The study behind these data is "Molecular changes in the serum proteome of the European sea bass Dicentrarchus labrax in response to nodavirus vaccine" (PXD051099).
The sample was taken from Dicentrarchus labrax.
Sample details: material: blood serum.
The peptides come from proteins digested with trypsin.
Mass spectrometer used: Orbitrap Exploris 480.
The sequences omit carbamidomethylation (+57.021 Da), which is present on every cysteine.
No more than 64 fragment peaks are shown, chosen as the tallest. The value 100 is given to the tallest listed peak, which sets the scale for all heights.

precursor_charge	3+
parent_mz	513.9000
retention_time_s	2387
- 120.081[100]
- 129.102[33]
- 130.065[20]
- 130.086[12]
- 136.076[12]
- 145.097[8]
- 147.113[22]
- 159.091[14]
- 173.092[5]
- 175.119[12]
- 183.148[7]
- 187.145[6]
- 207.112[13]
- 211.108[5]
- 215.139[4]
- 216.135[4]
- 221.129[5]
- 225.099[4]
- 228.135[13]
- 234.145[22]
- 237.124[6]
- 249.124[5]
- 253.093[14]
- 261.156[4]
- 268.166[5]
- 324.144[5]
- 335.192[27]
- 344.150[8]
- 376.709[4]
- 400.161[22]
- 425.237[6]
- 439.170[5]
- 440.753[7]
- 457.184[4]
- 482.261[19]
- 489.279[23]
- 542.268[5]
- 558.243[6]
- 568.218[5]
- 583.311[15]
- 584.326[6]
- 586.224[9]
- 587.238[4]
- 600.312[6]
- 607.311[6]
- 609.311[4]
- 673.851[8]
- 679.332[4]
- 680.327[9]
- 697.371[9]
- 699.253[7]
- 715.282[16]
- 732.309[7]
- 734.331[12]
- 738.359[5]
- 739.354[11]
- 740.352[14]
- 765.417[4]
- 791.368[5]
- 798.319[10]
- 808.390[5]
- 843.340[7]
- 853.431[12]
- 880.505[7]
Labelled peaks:
- 120.081: imm(F)
- 129.102: y1-H2O
- 130.086: y1-NH3
- 147.113: y1
- 159.091: imm(W)
- 216.135: y2-H2O
- 221.129: TF-CO internal
- 225.099: DH-CO internal
- 234.145: y2
- 249.124: TF internal
- 253.093: DH internal
- 324.144: HW internal
- 335.192: y3
- 400.161: b3
- 439.170: DHW internal
- 482.261: y4
- 568.218: DHWE internal
- 583.311: y5
- 680.327: y6-NH3
- 715.282: b5
- 808.390: y7-NH3
- 843.340: b6
Putative peptide: FDHWEQNTFTSK
P(correct): 0.99
Other candidates: none
Calculated mass: 1538.6790 Da; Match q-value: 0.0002; Source protein: Complement component c3b, tandem duplicate 1 (LOC127354096, A0A8C4GSL5); Order not shown by the fragments: F1-H3, W4-E5